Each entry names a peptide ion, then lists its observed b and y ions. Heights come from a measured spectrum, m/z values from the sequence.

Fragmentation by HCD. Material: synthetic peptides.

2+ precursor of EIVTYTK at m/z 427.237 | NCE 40
147.113: 40 y1
243.134: 6 b2
248.160: 100 y2
411.224: 40 y3
512.271: 51 y4
611.340: 23 y5

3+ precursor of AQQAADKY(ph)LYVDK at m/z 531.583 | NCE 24
147.113: 7 y1
200.103: 60 b2
262.140: 10 y2
328.162: 9 b3
361.208: 6 y3
399.199: 3 b4
478.697: 7 b8²⁺
504.744: 8 y7²⁺
524.271: 14 y4
535.239: 2 b9²⁺
562.257: 10 y8²⁺
585.263: 1 b6
597.776: 29 y9²⁺
616.771: 2 b10²⁺
633.294: 89 y10²⁺
637.356: 4 y5
697.324: 100 y11²⁺
761.353: 4 y12²⁺
880.385: 5 y6
956.387: 5 b8
1008.480: 2 y7
1069.471: 3 b9
1123.507: 1 y8
1194.544: 1 y9

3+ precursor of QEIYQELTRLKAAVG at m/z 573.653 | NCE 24
175.108: 4 y2
258.108: 14 b2
357.735: 2 y7²⁺
371.193: 5 b3
408.259: 4 y8²⁺
464.801: 9 y9²⁺
529.322: 34 y10²⁺
534.256: 2 b4
558.361: 1 y6
593.351: 63 y11²⁺
674.883: 100 y12²⁺
731.425: 42 y13²⁺
772.925: 1 b13²⁺
795.946: 6 y14²⁺

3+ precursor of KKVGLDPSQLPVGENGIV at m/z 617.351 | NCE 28
118.086: 33 y1
129.102: 3 b2²⁺
231.170: 3 y2
321.203: 1 b6²⁺
413.245: 1 b8²⁺
477.274: 4 b9²⁺
526.371: 1 b5
533.816: 15 b10²⁺
582.343: 2 b11²⁺
631.877: 9 b12²⁺
641.398: 8 b6
660.388: 4 b13²⁺
724.909: 10 b14²⁺
781.930: 4 b15²⁺
784.420: 3 y8
810.441: 100 b16²⁺
866.983: 35 b17²⁺
953.541: 2 b9
1066.625: 4 b10

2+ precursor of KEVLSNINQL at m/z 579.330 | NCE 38
132.102: 30 y1
258.145: 28 b2
260.160: 14 y2
357.213: 41 b3
374.203: 6 y3
392.732: 3 b7²⁺
449.753: 3 b8²⁺
470.297: 47 b4
513.783: 3 b9²⁺
557.329: 20 b5
671.372: 100 b6
784.456: 42 b7
898.499: 15 b8

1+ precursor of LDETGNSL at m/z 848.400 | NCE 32
219.134: 34 y2
229.118: 100 b2
333.177: 16 y3
358.161: 49 b3
459.209: 36 b4
491.246: 27 y5
516.230: 22 b5
630.273: 24 b6
717.305: 33 b7

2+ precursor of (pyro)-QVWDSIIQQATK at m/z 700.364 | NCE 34
147.113: 14 y1
211.108: 3 b2
248.160: 23 y2
319.198: 24 y3
397.187: 43 b3
447.256: 30 y4
512.214: 25 b4
575.315: 44 y5
599.246: 31 b5
688.399: 100 y6
712.330: 3 b6
801.483: 29 y7
888.515: 38 y8
1003.542: 31 y9